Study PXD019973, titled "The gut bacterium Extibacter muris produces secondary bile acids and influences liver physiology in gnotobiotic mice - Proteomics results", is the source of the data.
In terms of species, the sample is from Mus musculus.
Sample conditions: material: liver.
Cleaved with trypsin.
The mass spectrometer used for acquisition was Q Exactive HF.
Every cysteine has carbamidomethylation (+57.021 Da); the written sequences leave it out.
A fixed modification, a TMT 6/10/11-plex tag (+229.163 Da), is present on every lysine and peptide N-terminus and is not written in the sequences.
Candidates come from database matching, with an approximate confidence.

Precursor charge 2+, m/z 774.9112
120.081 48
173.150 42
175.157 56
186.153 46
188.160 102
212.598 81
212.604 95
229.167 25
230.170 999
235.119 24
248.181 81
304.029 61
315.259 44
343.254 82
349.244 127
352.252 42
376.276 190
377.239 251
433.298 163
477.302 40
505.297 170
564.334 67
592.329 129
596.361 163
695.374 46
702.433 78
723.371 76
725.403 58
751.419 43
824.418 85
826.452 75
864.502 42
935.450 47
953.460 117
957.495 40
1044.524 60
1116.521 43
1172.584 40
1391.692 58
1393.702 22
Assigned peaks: imm F at 120.081, tag ion at 230.170, a1 at 349.244, y1 at 376.276, b1 at 377.239, y2 at 433.298, a2 at 477.302, b2 at 505.297, a3 at 564.334, b3 at 592.329, y3 at 596.361, a4 at 695.374, b4 at 723.371, y4 at 725.403, b5 at 824.418, y5 at 826.452, b6-H2O at 935.450, b6 at 953.460, y6 at 957.495, y7 at 1044.524, b7 at 1116.521, y8 at 1172.584
Best match: FQSMTEYGK
Match confidence: 0.99
Also possible: -
Modifications: only the fixed ones | Precursor error: +1.2 ppm | Matched intensity: 75% | Bonds covered: 8 of 8 | Species: Mus musculus | Termini: one end was not made by the enzyme | Residues whose order the peaks leave open: none